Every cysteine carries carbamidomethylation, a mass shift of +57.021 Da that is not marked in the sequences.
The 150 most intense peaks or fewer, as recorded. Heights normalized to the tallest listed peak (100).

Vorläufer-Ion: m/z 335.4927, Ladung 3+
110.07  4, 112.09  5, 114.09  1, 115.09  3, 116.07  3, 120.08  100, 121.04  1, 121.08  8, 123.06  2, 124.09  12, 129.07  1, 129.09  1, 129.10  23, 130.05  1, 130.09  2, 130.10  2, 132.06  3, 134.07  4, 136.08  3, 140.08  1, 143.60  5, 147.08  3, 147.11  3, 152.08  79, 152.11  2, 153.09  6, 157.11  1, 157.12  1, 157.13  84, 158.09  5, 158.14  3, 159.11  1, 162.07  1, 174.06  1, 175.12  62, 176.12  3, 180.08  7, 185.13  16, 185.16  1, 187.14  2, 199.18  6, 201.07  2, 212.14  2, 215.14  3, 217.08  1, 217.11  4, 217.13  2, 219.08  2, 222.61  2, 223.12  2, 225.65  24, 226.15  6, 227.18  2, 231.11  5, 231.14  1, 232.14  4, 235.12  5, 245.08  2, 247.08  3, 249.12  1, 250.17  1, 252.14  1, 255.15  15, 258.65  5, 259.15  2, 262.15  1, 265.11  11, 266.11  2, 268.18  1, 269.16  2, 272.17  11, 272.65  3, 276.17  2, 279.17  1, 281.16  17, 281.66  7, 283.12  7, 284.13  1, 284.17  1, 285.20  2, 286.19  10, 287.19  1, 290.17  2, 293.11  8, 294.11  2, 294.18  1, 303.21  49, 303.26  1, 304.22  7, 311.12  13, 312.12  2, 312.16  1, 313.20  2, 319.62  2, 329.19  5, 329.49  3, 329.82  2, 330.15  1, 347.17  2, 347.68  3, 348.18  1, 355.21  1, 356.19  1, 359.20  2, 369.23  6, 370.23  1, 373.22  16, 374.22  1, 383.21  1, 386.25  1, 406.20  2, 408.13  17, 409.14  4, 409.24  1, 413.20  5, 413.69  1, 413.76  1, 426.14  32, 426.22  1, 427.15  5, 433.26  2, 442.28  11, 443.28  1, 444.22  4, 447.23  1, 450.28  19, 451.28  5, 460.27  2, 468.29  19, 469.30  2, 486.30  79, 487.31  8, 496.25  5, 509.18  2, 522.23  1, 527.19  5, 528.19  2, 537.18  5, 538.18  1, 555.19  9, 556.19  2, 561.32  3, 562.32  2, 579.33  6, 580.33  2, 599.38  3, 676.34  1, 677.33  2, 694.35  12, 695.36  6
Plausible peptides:
1) (ac)-HMDEFKR (probable, 90%)
PTMs: acetylation on the N-terminus | Elemental formula: C43H65N13O13S | Precursor mass error: +1.7 ppm | Cleavages seen: 6 of 6 | Source protein: Laminin subunit gamma-2 (LAMC2, Q13753) | Residues whose order the peaks leave open: none
Fragment ions:
* 175.12 = y(1)
* 303.21 = y(2)
* 152.11 = y(2)²⁺
* 450.28 = y(3)
* 225.65 = y(3)²⁺
* 579.33 = y(4)
* 290.17 = y(4)²⁺
* 694.35 = y(5)
* 347.68 = y(5)²⁺
* 413.20 = y(6)²⁺
* 180.08 = b(1)
* 311.12 = b(2)
* 426.14 = b(3)
* 555.19 = b(4)
* 157.11 = y(1)-H2O
* 158.09 = y(1)-NH3
* 285.20 = y(2)-H2O
* 286.19 = y(2)-NH3
* 143.60 = y(2)-NH3²⁺
* 433.26 = y(3)-NH3
* 217.13 = y(3)-NH3²⁺
* 561.32 = y(4)-H2O
* 281.16 = y(4)-H2O²⁺
* 676.34 = y(5)-H2O
* 677.33 = y(5)-NH3
* 293.11 = b(2)-H2O
* 408.13 = b(3)-H2O
* 537.18 = b(4)-H2O
* 152.08 = a(1)
* 283.12 = a(2)
* 527.19 = a(4)
* 329.49 = precursor-H2O³⁺
* 217.08 = internal-DE-CO
* 219.08 = internal-MD-CO
* 245.08 = internal-DE
* 247.08 = internal-MD
* 276.17 = internal-FK
* 110.07 = imm H
* 112.09 = imm R-NH3
* 120.08 = imm F
* 121.08 = imm F+i
* 153.09 = a(1)+i
* 176.12 = y(1)+i
* 226.15 = y(3)²⁺+i
* 281.66 = y(4)-H2O²⁺+i
* 284.13 = a(2)+i
* 287.19 = y(2)-NH3+i
* 294.11 = b(2)-H2O+i
* 304.22 = y(2)+i
* 312.12 = b(2)+i
* 329.82 = precursor-H2O³⁺+i
* 348.18 = y(5)²⁺+i
* 409.14 = b(3)-H2O+i
* 427.15 = b(3)+i
* 451.28 = y(3)+i
* 528.19 = a(4)+i
* 556.19 = b(4)+i
* 562.32 = y(4)-H2O+i
* 580.33 = y(4)+i
* 695.36 = y(5)+i

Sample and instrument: Sample origin: Homo sapiens. Conditions of this sample: material: integrin adhesion complexes from keratinocytes; time: 72 h culture; extract: DTBP-crosslinked integrin adhesion complex isolation, in-gel trypsin digestion. The proteins had been digested by trypsin. Recorded on Q Exactive HF.